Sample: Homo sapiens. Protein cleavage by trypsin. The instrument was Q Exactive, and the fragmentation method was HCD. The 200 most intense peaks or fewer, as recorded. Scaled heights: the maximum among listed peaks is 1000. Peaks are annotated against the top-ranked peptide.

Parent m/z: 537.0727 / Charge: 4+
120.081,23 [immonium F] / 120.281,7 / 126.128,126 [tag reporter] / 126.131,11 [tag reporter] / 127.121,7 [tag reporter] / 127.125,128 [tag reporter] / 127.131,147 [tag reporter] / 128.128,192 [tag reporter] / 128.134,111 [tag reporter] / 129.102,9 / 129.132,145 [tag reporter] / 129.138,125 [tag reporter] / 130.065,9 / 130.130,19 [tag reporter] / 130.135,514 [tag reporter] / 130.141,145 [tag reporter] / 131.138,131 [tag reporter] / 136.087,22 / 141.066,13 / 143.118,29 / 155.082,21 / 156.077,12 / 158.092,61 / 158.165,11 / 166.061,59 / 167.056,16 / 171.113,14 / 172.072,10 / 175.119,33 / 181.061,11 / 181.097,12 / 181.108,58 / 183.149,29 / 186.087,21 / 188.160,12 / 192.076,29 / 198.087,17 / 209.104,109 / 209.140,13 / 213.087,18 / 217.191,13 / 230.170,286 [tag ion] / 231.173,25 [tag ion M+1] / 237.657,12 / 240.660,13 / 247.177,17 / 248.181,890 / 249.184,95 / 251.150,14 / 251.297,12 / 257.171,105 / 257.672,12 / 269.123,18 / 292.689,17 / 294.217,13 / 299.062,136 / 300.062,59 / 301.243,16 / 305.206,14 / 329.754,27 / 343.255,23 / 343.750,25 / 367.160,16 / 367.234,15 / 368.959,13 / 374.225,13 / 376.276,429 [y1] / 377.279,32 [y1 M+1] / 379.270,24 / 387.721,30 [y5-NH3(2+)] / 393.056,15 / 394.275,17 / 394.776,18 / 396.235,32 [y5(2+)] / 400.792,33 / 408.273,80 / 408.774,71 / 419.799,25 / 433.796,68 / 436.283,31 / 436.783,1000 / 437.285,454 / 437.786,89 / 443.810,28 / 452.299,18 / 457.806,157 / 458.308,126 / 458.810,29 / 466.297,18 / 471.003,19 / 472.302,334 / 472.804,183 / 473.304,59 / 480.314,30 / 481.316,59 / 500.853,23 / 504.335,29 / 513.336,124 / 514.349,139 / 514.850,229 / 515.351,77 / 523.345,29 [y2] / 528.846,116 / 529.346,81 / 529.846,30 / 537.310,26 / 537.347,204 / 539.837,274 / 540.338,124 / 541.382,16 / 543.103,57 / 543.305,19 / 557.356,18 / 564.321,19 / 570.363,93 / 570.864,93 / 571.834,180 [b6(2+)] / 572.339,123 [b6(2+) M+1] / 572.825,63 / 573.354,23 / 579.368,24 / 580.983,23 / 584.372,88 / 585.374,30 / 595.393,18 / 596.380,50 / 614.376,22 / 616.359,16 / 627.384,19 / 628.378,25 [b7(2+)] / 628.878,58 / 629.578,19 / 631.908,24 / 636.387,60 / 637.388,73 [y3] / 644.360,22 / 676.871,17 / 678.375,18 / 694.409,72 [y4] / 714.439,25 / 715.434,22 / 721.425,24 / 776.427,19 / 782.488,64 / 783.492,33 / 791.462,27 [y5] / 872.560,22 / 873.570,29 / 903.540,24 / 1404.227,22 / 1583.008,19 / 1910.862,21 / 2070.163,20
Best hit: (tmt)-MK(tmt)PVP(ox)DLVPGNFK(tmt) (possible, 60%); else (tmt)-M(ox)K(tmt)PVPDLVPGNFK(tmt) (unlikely, 15%)
Measured neutral mass: 2144.262 Da